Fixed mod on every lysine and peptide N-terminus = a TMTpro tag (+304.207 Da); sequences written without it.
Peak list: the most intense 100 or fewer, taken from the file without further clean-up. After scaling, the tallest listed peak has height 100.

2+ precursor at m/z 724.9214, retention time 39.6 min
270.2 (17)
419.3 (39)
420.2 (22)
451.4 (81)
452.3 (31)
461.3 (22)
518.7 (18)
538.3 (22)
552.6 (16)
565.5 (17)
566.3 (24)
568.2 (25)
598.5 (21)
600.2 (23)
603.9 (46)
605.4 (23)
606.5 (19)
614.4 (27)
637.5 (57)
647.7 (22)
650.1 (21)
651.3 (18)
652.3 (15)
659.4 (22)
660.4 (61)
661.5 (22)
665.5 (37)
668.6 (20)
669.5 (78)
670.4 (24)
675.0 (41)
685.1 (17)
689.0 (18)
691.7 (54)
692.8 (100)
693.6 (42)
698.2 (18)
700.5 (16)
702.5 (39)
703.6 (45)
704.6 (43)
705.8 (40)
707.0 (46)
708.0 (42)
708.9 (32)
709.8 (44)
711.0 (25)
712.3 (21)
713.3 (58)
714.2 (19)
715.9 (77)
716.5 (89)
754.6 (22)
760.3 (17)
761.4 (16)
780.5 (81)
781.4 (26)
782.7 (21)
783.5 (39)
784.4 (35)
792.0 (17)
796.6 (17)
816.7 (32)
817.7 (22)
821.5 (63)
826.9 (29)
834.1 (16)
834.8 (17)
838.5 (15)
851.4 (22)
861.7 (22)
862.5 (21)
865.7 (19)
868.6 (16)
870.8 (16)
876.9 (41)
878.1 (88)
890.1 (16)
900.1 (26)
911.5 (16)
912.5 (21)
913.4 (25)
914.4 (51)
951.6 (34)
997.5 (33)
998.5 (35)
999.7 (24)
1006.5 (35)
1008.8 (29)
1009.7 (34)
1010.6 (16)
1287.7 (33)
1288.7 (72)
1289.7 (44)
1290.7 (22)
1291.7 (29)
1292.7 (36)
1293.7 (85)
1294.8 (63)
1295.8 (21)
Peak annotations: 451.4 -> y1 +K | 598.5 -> y2 +F | 669.5 -> y3 +A | 784.4 -> y4 +D | 997.5 -> y6 +NV | 566.3 -> b2 +FN | 665.5 -> b3 +V | 780.5 -> b4 +D | 851.4 -> b5 +A | 998.5 -> b6 +F | 538.3 -> a2 | 637.5 -> a3 | 715.9 -> p-H2O++ | 670.4 -> y3 iso1 | 781.4 -> b4 iso1 | 999.7 -> b6 iso1
Ranking:
1. FNVDAFK (confidence 0.95)
Mods: only the fixed ones; Cleavages seen: 6 of 6; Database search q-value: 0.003; Observed mass: 1447.828 Da; Stretches of unproven order: none

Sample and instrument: Organism of origin: Homo sapiens. Proteins were cut into peptides with trypsin. The instrument was Orbitrap Fusion Lumos, and the fragmentation method was CID. Low-resolution MS/MS; allow 0.5 m/z on fragment masses.